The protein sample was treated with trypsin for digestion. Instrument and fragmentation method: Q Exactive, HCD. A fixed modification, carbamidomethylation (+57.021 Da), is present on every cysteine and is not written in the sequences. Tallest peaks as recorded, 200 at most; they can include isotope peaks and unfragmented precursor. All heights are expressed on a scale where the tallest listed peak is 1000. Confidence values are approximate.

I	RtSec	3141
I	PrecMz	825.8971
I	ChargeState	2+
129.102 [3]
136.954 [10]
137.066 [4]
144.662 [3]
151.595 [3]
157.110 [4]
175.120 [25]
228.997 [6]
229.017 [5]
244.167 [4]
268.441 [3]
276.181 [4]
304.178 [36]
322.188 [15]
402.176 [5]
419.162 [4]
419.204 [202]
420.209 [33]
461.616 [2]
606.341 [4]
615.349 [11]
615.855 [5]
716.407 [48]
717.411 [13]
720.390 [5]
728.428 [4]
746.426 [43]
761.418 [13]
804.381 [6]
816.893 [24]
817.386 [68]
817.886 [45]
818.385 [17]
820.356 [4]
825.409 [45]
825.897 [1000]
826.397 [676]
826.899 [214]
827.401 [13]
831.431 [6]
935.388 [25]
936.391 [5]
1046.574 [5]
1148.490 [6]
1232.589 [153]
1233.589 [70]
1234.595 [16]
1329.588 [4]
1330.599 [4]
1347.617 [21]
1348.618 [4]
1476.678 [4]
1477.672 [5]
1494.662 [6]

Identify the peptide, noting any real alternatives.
{"RFN[+0.9840]SANEDNVTQVR": "99%"}

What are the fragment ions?
y1-18 at 157.11; y1 at 175.12; a2 at 276.18; b2 at 304.18; b3-17 at 402.18; b3 at 419.20; b3 isotope at 420.21; y6 at 716.41; y6 isotope at 717.41; precursor-18^2 at 816.89; precursor-17^2 at 817.39; precursor-17^2 isotope at 817.89; precursor-17^2 2nd isotope at 818.39; b7 at 820.36; precursor^2 at 825.90; precursor^2 isotope at 826.40; precursor^2 2nd isotope at 826.90; precursor^2 3rd isotope at 827.40; y7 at 831.43; b8 at 935.39; b8 isotope at 936.39; b10 at 1148.49; y11 at 1232.59; y11 isotope at 1233.59; y11 2nd isotope at 1234.60; y12-17 at 1330.60; y12 at 1347.62; y12 isotope at 1348.62; b13 at 1476.68; y13-17 at 1477.67

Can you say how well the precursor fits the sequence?
Expected m/z 825.8952; deviation +2.4 ppm.